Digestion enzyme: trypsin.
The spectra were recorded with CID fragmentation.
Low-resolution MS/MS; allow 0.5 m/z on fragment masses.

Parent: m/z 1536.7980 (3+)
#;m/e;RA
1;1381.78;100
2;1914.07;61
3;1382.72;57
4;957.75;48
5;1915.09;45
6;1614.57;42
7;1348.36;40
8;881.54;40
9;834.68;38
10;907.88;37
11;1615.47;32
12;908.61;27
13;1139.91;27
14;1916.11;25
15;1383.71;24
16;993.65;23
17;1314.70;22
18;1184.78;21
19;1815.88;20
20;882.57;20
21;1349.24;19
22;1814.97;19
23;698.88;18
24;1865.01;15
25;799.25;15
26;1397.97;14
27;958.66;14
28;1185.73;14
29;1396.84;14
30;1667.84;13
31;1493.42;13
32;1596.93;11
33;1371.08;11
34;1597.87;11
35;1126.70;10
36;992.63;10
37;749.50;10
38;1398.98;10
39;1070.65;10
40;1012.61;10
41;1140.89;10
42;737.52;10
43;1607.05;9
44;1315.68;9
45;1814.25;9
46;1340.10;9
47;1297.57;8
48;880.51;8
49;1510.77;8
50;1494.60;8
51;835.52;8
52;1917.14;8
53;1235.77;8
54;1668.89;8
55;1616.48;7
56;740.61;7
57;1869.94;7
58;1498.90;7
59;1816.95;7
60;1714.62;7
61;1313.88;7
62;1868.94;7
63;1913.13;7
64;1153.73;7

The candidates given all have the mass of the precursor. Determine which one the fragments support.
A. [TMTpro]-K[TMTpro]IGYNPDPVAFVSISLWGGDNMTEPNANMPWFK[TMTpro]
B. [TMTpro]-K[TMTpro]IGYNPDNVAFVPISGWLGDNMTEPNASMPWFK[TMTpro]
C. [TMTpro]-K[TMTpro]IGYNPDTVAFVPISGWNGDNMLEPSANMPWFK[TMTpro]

Answer: C ([TMTpro]-K[TMTpro]IGYNPDTVAFVPISGWNGDNMLEPSANMPWFK[TMTpro]).

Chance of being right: 99%
Identified fragments: y9 1381.78, b12 1914.07, y9+i 1382.72, b12^2 957.75, b12+i 1915.09, b24^2 1614.57, y21^2 1348.36, y4 881.54, b10^2 834.68, b11^2 or b3 907.88, b5 1184.78, b11+i 1815.88, y4+i 882.57, b11 1814.97, b7^2 698.88, b9^2 799.25, y22^2 1397.97, b5+i 1185.73, b7 1396.84, b10 1667.84, b22^2 1493.42, b9 1596.93, b20^2 1371.08, b9+i 1597.87, y6 1126.70, y14^2 992.63, b8^2 749.50, b4 1070.65, y5 1012.61, b1 737.52, y26^2 1607.05, y10 1510.77, b10+i 1668.89, y13+i 1869.94, y13 1868.94, b30^2 1913.13